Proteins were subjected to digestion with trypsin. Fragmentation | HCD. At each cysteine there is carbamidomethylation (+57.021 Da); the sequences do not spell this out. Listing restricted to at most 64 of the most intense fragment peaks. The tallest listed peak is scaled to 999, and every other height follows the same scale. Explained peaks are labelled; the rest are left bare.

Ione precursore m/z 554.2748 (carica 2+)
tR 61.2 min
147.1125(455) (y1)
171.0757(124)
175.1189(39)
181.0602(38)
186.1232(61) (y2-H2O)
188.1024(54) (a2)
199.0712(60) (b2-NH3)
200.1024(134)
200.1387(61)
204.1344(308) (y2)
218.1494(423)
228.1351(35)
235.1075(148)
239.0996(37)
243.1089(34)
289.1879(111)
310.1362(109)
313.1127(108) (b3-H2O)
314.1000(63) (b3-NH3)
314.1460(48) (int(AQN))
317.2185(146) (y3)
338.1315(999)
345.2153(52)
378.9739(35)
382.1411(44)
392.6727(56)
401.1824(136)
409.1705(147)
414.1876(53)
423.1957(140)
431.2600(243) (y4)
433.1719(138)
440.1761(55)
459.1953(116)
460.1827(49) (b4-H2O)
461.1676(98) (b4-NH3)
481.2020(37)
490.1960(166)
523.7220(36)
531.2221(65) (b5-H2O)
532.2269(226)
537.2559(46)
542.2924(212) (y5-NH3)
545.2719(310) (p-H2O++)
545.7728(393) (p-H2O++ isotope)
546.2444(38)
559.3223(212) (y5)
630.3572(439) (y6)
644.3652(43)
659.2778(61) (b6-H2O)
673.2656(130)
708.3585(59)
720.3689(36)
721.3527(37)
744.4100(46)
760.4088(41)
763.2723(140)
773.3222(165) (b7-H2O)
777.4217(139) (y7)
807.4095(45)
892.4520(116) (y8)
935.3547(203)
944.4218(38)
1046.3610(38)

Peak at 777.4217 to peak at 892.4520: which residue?
The interval measures 115.0303 and matches aspartate (D), residue mass 115.0269.

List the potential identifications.
#1 QSDFAQNLGK 99%

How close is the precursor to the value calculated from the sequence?
Theoretical m/z 554.2751; mass error -0.5 ppm.

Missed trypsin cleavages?
No missed sites.

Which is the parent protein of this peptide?
histidine kinase (cheA, Q6MQA1, Bdellovibrio bacteriovorus), residues 220 to 229.